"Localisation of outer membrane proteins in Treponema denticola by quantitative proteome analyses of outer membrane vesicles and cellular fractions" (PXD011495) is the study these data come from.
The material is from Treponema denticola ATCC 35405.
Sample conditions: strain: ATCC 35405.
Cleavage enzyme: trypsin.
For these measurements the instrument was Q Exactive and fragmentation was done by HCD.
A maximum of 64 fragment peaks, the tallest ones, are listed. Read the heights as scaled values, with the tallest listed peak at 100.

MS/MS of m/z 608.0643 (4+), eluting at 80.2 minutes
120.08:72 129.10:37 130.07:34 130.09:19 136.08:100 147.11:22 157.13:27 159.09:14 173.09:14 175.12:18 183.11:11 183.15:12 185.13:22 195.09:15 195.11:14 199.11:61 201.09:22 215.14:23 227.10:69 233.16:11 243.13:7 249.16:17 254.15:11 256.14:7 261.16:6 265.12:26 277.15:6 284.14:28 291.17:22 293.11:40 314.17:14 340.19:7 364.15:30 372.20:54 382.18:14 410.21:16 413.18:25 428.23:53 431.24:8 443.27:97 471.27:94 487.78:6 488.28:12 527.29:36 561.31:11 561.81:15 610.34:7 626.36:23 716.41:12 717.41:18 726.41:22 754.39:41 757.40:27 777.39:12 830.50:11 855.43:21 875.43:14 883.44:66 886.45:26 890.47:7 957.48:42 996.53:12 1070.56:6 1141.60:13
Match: RTNVPWEIYEALAEMVVHGSK (confident)
Mods: none
Calculated mass: 2428.2209 Da
Mass error: +3.0 ppm
Intensity explained: 70%
Bond coverage: 15 of 20
Source protein: Lipoprotein, putative (TDE_1072, Q73NT0)
Protein positions: 629-649
Taxon: Treponema denticola
Neutral mass: 2428.228 Da
Assignments: 129.10 (y1-H2O) | 130.09 (y1-NH3) | 136.08 (Y immonium) | 147.11 (y1) | 157.13 (internal-AL-CO) | 159.09 (W immonium) | 173.09 (internal-EA-CO) | 185.13 (internal-AL) | 195.09 (internal-HG) | 201.09 (internal-EA) | 215.14 (internal-EI-CO) | 243.13 (internal-EI) | 249.16 (internal-IY-CO) | 256.14 (internal-PW-CO) | 265.12 (internal-YE-CO) | 277.15 (internal-IY) | 284.14 (internal-PW) | 291.17 (y3) | 293.11 (internal-YE) | 314.17 (internal-EAL) | 364.15 (internal-YEA) | 372.20 (b3) | 410.21 (y4-H2O) | 413.18 (internal-PWE) | 428.23 (y4) | 443.27 (a4) | 471.27 (b4) | 527.29 (y5) | 626.36 (y6) | 726.41 (a6) | 754.39 (b6) | 757.40 (y7) | 883.44 (b7) | 886.45 (y8) | 957.48 (y9) | 996.53 (b8) | 1070.56 (y10) | 1141.60 (y11)